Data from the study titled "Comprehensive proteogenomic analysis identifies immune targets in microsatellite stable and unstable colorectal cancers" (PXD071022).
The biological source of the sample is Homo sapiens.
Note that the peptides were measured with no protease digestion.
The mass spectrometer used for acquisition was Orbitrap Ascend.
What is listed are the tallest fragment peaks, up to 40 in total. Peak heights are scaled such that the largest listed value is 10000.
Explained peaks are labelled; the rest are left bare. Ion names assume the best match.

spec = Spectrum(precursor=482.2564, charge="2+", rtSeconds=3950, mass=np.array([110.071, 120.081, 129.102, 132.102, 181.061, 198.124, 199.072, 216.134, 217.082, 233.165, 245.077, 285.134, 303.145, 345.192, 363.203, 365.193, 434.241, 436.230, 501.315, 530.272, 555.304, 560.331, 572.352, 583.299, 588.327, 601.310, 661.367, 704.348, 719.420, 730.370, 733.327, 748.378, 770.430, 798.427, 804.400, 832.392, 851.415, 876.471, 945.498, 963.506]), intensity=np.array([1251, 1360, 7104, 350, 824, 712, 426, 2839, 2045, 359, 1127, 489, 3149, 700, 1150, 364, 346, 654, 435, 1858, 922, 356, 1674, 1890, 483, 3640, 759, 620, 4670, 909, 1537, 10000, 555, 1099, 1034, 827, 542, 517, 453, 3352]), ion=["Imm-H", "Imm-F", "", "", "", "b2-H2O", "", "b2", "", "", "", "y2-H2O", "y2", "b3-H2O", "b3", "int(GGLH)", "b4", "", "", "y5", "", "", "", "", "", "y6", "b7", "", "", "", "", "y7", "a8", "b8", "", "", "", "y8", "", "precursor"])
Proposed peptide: SKFAGGLHF [0.99]
Formula: C46H66N12O11
Intensity explained: 54%
Taxon: Homo sapiens
Measured neutral mass: 962.498 Da
Residues the ladder does not order: G5-L7